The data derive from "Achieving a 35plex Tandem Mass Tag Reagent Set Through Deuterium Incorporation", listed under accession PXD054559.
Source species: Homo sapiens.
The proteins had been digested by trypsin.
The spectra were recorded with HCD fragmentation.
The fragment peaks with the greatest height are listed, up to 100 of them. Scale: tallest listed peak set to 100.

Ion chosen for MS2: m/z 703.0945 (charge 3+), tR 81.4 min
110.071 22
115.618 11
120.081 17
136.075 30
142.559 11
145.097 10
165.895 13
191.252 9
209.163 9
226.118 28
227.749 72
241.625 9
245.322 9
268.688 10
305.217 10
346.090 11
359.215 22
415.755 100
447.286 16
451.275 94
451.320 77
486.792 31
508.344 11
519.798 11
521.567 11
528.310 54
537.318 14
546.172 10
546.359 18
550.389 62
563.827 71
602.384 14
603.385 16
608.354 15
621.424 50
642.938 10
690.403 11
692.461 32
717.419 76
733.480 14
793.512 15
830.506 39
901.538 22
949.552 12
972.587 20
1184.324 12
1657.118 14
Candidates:
* (tmtpro)-QGLNLAATAAVTAAVK(tmtpro): 98%
Elemental formula: C81[13C]14H165N21[15N]4O27; Monoisotopic mass: 2106.2658 Da; Mass error: -2.0 ppm; Explained intensity: 33%; Bonds covered: 10 of 15; Organism: Homo sapiens; Measured neutral mass: 2106.262 Da; Order taken from the database: Q1-L3, T8-V11
What each peak is: intact tag = 305.22; y1 = 451.32; y2 = 550.39; b3 = 603.39; y3 = 621.42; y4 = 692.46; b4 = 717.42; y5 = 793.51; b5 = 830.51; b6 = 901.54; b7 = 972.59